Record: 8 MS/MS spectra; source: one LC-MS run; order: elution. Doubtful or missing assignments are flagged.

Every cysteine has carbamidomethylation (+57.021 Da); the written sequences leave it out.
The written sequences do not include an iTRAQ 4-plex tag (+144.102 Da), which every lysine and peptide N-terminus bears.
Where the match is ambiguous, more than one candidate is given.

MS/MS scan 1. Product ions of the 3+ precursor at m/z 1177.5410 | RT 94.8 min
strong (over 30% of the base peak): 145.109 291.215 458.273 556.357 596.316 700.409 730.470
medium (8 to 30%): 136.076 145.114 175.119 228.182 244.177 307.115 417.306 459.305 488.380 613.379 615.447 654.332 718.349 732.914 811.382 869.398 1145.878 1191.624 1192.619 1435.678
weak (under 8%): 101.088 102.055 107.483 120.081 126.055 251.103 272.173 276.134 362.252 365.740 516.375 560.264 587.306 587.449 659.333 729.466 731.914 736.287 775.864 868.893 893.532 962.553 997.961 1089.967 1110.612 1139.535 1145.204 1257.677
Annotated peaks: 291.215 is y1 +K, 362.252 is y2 +A, 459.305 is y3 +P, 556.357 is y4 +P, 613.379 is y5 +G, 700.409 is y6 +S, 1191.624 is y10, 596.316 is y10^2, 718.349 is y12^2 +ED, 775.864 is y13^2 +D, 811.382 is y14^2 +A, 868.893 is y15^2 +D, 417.306 is b1 +K, 516.375 is b2 +V, 615.447 is b3 +V, 730.470 is b4 +D, 365.740 is b4^2, 893.532 is b5 +Y, 587.306 is y10-18^2, 1089.967 is y19-17^2, 962.553 is b6-98, 659.333 is b8-18^2, 488.380 is a2, 587.449 is a3, 276.134 is QF internal, 102.055 is imm. E, 120.081 is imm. F, 136.076 is imm. Y, 145.109 is cleaved tag, 1192.619 is y10 M+1
Suggested sequence: KVVDYS[+79.9663]QFQESDDADEDYGRDSGPPAK - 80%; else KVVDYSQFQES[+79.9663]DDADEDYGRDSGPPAK - 15%
These differ only in where the modification sits.
Measured neutral mass: 3529.601 Da

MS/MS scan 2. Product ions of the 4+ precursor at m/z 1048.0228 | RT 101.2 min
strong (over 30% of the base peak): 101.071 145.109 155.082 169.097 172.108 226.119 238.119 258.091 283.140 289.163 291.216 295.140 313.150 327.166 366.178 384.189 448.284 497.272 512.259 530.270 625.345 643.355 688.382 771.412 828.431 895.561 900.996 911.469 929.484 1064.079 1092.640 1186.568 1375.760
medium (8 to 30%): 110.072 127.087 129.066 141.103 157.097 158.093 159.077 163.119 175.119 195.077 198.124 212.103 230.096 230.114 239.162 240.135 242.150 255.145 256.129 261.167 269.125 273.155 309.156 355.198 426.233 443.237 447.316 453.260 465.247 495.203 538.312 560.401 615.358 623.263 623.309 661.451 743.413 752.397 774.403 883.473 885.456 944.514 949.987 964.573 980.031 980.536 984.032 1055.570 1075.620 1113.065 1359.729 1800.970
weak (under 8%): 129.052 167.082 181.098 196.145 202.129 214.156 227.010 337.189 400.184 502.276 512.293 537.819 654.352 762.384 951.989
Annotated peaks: 291.216 is y1 +K, 447.316 is y2 +R, 560.401 is y3 +L, 661.451 is y4 +T, 895.561 is y6 +PH, 448.284 is y6^2, 949.987 is y15^2, 1113.065 is y19^2, 202.129 is b1 +G, 289.163 is b2 +S, 443.237 is b4 +PG, 530.270 is b5 +S, 643.355 is b6 +I, 771.412 is b7 +Q, 828.431 is b8 +G, 929.484 is b9 +T, 1186.568 is b11 +PC, 964.573 is y7-98, 1092.640 is y8-98, 1375.760 is y11-98, 688.382 is y11-98^2, 1800.970 is y15-98, 900.996 is y15-98^2, 944.514 is y16-98^2, 980.031 is y17-98^2, 1064.079 is y19-98^2, 512.259 is b5-18, 625.345 is b6-18, 911.469 is b9-18, 261.167 is a2, 502.276 is a5, 615.358 is a6, 743.413 is a7, 127.087 is PG-28 internal, 141.103 is PA-28 internal, 155.082 is PG internal, 159.077 is GT internal, 169.097 is PA internal, 198.124 is PQ-28 internal, 212.103 is TQ-18 internal, 214.156 is IQ-28 internal, 226.119 is PQ internal, 230.096 is PC-28 internal, 230.114 is TQ internal, 238.119 is GTP-18 internal, 240.135 is PAA internal, 242.150 is IQ internal, 256.129 is GTP internal, 258.091 is PC internal, 283.140 is GPQ internal, 295.140 is PSQ-18 internal, 313.150 is PSQ internal, 327.166 is PAAS internal, 355.198 is PGSI internal, 384.189 is QGTP internal, 400.184 is SPSQ internal, 426.233 is PSQL internal, 465.247 is PQPAA internal, 497.272 is PGTQL internal, 101.071 is imm. Q, 110.072 is imm. H, 145.109 is cleaved tag, 980.536 is y17-98^2 M+1
Suggested sequence: GSPGSIQGTPCPGTQLGPQPAASPSQLPADQS[+79.9663]PHTLRK - 99%
Modified residues: phosphorylation on S32; Monoisotopic mass: 4188.0667 Da; Mass error: -1.1 ppm; Measured neutral mass: 4188.062 Da

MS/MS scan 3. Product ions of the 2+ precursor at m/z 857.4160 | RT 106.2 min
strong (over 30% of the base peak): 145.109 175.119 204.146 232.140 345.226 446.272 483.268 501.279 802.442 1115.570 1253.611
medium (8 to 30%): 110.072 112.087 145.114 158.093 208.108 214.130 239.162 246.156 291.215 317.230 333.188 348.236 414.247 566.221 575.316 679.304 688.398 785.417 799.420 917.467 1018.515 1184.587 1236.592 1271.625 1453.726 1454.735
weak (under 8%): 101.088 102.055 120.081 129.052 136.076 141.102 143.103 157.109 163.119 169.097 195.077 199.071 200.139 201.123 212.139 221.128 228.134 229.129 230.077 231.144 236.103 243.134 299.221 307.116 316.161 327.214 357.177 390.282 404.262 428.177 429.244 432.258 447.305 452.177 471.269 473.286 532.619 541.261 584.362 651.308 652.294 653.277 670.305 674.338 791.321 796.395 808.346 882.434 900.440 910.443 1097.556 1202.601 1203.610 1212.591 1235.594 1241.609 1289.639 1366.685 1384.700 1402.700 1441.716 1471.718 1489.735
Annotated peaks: 175.119 is y1 +R, 246.156 is y2 +A, 333.188 is y3 +S, 446.272 is y4 +L, 575.316 is y5 +E, 688.398 is y6 +L, 802.442 is y7 +N, 917.467 is y8 +D, 1018.515 is y9 +T, 1115.570 is y10 +P, 232.140 is b1 +S, 345.226 is b2 +L, 432.258 is b3 +S, 157.109 is y1-18, 158.093 is y1-17, 229.129 is y2-17, 316.161 is y3-17, 429.244 is y4-17, 785.417 is y7-17, 900.440 is y8-17, 1097.556 is y10-18, 1184.587 is y11-98, 1271.625 is y12-98, 1384.700 is y13-98, 327.214 is b2-18, 414.247 is b3-18, 501.279 is b4-98, 1441.716 is b13-98, 204.146 is a1, 317.230 is a2, 404.262 is a3, 200.139 is NL-28 internal, 201.123 is LS internal, 228.134 is NL internal, 230.077 is DN internal, 243.134 is LE internal, 357.177 is NLE internal, 428.177 is PTDN internal, 541.261 is PTDNL internal, 670.305 is PTDNLE internal, 102.055 is imm. E, 112.087 is imm. R-17, 145.109 is cleaved tag
Suggested sequence: SLSS[+79.9663]PTDNLELSAR - 98%
Modified residues: phosphorylation on S4; Monoisotopic mass: 1712.8104 Da; Mass error: +4.1 ppm; Measured neutral mass: 1712.817 Da

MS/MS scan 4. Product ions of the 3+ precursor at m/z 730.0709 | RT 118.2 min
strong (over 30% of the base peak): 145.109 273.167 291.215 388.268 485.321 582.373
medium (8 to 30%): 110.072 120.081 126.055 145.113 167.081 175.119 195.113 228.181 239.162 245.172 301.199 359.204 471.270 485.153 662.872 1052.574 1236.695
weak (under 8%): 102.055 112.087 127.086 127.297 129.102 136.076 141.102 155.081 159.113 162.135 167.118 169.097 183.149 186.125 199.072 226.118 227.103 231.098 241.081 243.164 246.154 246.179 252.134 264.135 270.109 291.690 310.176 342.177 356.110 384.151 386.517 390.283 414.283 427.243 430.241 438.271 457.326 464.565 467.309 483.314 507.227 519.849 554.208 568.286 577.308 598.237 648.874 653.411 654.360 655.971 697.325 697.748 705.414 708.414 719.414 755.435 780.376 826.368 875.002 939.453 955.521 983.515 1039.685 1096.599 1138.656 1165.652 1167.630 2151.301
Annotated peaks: 291.215 is y1 +K, 388.268 is y2 +P, 485.321 is y3 +P, 243.164 is y3^2, 582.373 is y4 +P, 291.690 is y4^2, 653.411 is y5 +A, 519.849 is y7^2 +KL, 273.167 is b1 +Q, 186.125 is y2-17^2, 467.309 is y3-18, 568.286 is b4-98, 697.325 is b5-98, 826.368 is b6-98, 939.453 is b7-98, 662.872 is b9-98^2, 719.414 is b10-98^2, 245.172 is a1, 141.102 is AP-28 internal, 167.118 is PP-28 internal, 169.097 is AP internal, 195.113 is PP internal, 457.326 is KLA internal, 102.055 is imm. E, 145.109 is cleaved tag
Suggested sequence: QPS[+79.9663]EEEIIKLAPPPK - 99%
Modified residues: phosphorylation on S3; Monoisotopic mass: 2187.1918 Da; Mass error: -0.4 ppm; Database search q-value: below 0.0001; Measured neutral mass: 2187.191 Da

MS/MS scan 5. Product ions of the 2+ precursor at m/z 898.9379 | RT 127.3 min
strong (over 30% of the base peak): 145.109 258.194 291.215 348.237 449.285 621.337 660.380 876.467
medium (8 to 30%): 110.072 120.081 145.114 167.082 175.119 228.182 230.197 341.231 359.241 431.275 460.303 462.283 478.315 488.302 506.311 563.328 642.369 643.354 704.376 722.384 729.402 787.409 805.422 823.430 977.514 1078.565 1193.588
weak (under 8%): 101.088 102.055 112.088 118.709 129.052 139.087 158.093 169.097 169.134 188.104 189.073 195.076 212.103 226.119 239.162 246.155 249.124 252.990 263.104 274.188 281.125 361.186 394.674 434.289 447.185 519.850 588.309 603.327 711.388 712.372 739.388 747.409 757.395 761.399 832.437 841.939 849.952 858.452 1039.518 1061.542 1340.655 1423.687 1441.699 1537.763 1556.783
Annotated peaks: 291.215 is y1 +K, 348.237 is y2 +G, 449.285 is y3 +T, 563.328 is y4 +N, 660.380 is y5 +P, 258.194 is b1 +L, 359.241 is b2 +T, 506.311 is b3 +F, 621.337 is b4 +D, 722.384 is b5 +T, 823.430 is b6 +T, 274.188 is y1-17, 431.275 is y3-18, 642.369 is y5-18, 643.354 is y5-17, 729.402 is y6-98, 876.467 is y7-98, 977.514 is y8-98, 1078.565 is y9-98, 1193.588 is y10-98, 1340.655 is y11-98, 1441.699 is y12-98, 341.231 is b2-18, 488.302 is b3-18, 603.327 is b4-18, 704.376 is b5-18, 805.422 is b6-18, 1039.518 is b8-98, 230.197 is a1, 478.315 is a3, 849.952 is prec-98^2, 212.103 is PN internal, 249.124 is TF internal, 263.104 is FD internal, 120.081 is imm. F, 145.109 is cleaved tag
Suggested sequence: LTFDTTFS[+79.9663]PNTGK - 99%
Modified residues: phosphorylation on S8; Monoisotopic mass: 1795.8637 Da; Mass error: -1.4 ppm; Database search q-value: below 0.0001; Measured neutral mass: 1795.861 Da

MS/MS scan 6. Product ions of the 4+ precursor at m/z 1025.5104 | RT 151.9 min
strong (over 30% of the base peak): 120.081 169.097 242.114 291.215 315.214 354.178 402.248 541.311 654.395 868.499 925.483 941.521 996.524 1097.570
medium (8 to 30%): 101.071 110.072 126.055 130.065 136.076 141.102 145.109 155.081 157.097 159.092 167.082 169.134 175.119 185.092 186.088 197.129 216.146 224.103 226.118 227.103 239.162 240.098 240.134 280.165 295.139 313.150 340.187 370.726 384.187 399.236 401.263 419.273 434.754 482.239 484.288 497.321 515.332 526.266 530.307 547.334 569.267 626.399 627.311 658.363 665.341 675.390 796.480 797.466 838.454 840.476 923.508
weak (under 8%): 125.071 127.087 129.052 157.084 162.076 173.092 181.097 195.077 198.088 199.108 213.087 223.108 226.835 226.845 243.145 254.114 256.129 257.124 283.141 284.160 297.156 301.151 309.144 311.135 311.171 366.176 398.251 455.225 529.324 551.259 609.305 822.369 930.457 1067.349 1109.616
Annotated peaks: 291.215 is y1 +K, 419.273 is y2 +Q, 547.334 is y3 +Q, 675.390 is y4 +Q, 838.454 is y5 +Y, 925.483 is y6 +S, 996.524 is y7 +A, 1097.570 is y8 +T, 216.146 is b1 +A, 315.214 is b2 +V, 541.311 is b4 +PE, 654.395 is b5 +I, 840.476 is b6 +W, 941.521 is b7 +T, 1109.616 is b9 +PA, 401.263 is y2-18, 402.248 is y2-17, 529.324 is y3-18, 530.307 is y3-17, 658.363 is y4-17, 923.508 is b7-18, 626.399 is a5, 127.087 is GP-28 internal, 141.102 is PA-28 internal, 155.081 is GP internal, 157.097 is PS-28 internal, 167.082 is PS-18 internal, 169.097 is PA internal, 169.134 is VP-28 internal, 173.092 is TA internal, 181.097 is TP-18 internal, 185.092 is PS internal, 186.088 is GQ internal, 197.129 is VP internal, 199.108 is TP internal, 224.103 is GPS-18 internal, 226.118 is PAG internal, 227.103 is PE internal, 242.114 is GPS internal, 257.124 is QQ internal, 340.187 is PEI internal, 354.178 is PAGQ internal, 482.239 is PAGQQ internal, 526.266 is PEIW internal, 569.267 is PAGQQS internal, 627.311 is PEIWT internal, 101.071 is imm. Q, 136.076 is imm. Y, 159.092 is imm. W, 145.109 is cleaved tag
Suggested sequence: AVPEIWTPAGQQSSTT[+79.9663]PVLGPSSTANSITASYQQQK - 25%; else AVPEIWTPAGQQS[+79.9663]STTPVLGPSSTANSITASYQQQK - 10%; else AVPEIWTPAGQQSS[+79.9663]TTPVLGPSSTANSITASYQQQK - 10%; else AVPEIWTPAGQQSSTTPVLGPS[+79.9663]STANSITASYQQQK - 10%
These differ only in where the modification sits.
Measured neutral mass: 4098.012 Da

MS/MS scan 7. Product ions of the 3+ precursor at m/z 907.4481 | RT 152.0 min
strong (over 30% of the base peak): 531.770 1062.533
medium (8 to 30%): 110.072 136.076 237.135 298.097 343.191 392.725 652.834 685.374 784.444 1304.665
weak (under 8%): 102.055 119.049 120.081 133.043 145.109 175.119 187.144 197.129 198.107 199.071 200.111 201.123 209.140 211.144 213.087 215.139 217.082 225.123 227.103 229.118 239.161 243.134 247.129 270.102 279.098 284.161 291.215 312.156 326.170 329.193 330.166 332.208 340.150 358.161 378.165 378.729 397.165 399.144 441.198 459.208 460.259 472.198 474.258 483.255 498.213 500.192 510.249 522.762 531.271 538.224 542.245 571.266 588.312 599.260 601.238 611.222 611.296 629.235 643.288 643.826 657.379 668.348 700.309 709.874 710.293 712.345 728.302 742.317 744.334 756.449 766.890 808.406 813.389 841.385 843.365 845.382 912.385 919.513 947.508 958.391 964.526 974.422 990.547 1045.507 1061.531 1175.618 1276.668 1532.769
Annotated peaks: 175.119 is y1 +R, 200.111 is y3^2 +SH, 1062.533 is y9, 531.770 is y9^2, 1175.618 is y10 +I, 588.312 is y10^2, 1045.507 is y9-17, 522.762 is y9-18^2, 110.072 is imm. H, 133.043 is imm. C(cam)
Suggested sequence: GKMT[+79.9663]CGDVDVLITHPDGRSHR picked at isotope +1 - 30%; else LY[+79.9663]PPVIS[+79.9663]VSRELSSPVTFPDGR - 20%; else LY[+79.9663]PPVISVS[+79.9663]RELSSPVTFPDGR - 10%
Measured neutral mass: 2719.322 Da (M+1 peak)

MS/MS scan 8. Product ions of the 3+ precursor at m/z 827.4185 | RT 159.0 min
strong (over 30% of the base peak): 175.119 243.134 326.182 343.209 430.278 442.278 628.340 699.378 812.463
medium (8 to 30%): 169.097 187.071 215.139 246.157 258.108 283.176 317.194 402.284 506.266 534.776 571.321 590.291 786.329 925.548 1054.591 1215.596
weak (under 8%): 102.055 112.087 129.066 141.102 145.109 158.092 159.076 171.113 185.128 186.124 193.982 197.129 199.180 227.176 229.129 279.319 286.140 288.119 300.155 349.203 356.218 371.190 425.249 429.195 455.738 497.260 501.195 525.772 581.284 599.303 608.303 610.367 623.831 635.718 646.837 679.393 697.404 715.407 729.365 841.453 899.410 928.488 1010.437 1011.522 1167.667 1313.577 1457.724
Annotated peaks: 175.119 is y1 +R, 343.209 is y3 +PA, 442.278 is y4 +V, 571.321 is y5 +E, 628.340 is y6 +G, 699.378 is y7 +A, 812.463 is y8 +L, 925.548 is y9 +L, 1054.591 is y10 +E, 1167.667 is y11 +L, 246.157 is b1 +T, 317.194 is b2 +A, 430.278 is b3 +L, 715.407 is b6 +PTS, 1313.577 is b12, 158.092 is y1-17, 229.129 is y2-17, 326.182 is y3-17, 425.249 is y4-17, 610.367 is b5-18, 697.404 is b6-18, 841.453 is b8-98, 928.488 is b9-98, 1215.596 is b12-98, 1457.724 is b14-98, 402.284 is a3, 129.066 is AG internal, 141.102 is PA-28 internal, 159.076 is TG internal, 169.097 is PA internal, 185.128 is AL internal, 187.071 is GE internal, 197.129 is VP internal, 199.180 is LL-28 internal, 215.139 is EL-28 internal, 227.176 is LL internal, 243.134 is EL internal, 258.108 is AGE internal, 286.140 is PTS internal, 288.119 is TGE internal, 300.155 is GEL internal, 356.218 is LEL internal, 371.190 is LAGE internal, 429.195 is GELE internal, 102.055 is imm. E, 112.087 is imm. R-17, 145.109 is cleaved tag
Suggested sequence: TALPTSGS[+79.9663]STGELELLAGEVPAR - 40%; else TALPTS[+79.9663]GSSTGELELLAGEVPAR - 20%; else TALPT[+79.9663]SGSSTGELELLAGEVPAR - 15%; else TALPTSGSS[+79.9663]TGELELLAGEVPAR - 15%
These differ only in where the modification sits.
Measured neutral mass: 2479.234 Da

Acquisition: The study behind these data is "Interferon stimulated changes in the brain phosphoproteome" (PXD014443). The sample comes from Mus musculus. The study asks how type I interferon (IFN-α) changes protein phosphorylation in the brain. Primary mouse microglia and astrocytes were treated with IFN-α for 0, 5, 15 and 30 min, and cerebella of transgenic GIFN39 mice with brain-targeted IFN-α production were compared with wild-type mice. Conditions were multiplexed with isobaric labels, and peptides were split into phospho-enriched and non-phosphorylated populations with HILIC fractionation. The sample: material: primary astrocytes; extract: singly phosphorylated peptides; fraction: 2. Cleaved with trypsin. Acquisition instrument: Q Exactive.